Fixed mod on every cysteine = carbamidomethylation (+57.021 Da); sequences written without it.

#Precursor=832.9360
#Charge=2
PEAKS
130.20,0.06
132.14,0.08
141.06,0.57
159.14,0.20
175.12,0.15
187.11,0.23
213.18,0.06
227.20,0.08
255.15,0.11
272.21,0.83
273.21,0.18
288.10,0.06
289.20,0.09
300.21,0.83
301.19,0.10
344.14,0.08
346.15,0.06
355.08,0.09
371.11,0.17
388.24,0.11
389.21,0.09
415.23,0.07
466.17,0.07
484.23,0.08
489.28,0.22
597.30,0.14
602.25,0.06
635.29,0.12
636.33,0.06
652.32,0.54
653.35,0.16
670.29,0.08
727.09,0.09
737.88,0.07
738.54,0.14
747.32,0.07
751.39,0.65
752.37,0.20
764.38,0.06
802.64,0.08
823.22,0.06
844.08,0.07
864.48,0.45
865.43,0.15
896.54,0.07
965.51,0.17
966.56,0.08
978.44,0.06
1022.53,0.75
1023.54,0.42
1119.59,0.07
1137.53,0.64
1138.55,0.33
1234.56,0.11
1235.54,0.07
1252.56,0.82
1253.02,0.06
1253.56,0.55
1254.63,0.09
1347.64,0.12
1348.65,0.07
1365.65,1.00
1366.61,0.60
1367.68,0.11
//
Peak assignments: 159.14 is imm(W) | 175.12 is y1 | 272.21 is a2 | 289.20 is y2 | 300.21 is b2 | 371.11 is y3-NH3 | 388.24 is y3 | 489.28 is y4 | 635.29 is y5-NH3 | 636.33 is y5-NH3 iso1 | 652.32 is y5 | 653.35 is y5 iso1 | 751.39 is y6 | 752.37 is y6 iso1 | 864.48 is y7 | 865.43 is y7 iso1 | 896.54 is b8-H2O | 965.51 is y8 | 966.56 is y8 iso1 | 1022.53 is y9 | 1023.54 is y9 iso1 | 1119.59 is y10-H2O | 1137.53 is y10 | 1138.55 is y10 iso1 | 1234.56 is y11-H2O | 1252.56 is y11 | 1347.64 is y12-H2O | 1365.65 is y12 | 1366.61 is y12 iso1
Putative IDs:
1) LWLDDGTIVYTVNR - 0.99
Modifications: none
Formula: C76H117N19O23
Theoretical neutral mass: 1663.8570 Da
Error: +0.3 ppm
Share of listed intensity explained: 72%
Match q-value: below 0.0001
Measured neutral mass: 1663.857 Da
Order not shown by the fragments: L1-W2

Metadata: The origin of the sample is Trichodesmium erythraeum IMS101. Peptides were generated by digestion with trypsin. The spectra were recorded on Orbitrap Fusion. Fragment tolerance: 0.5 m/z.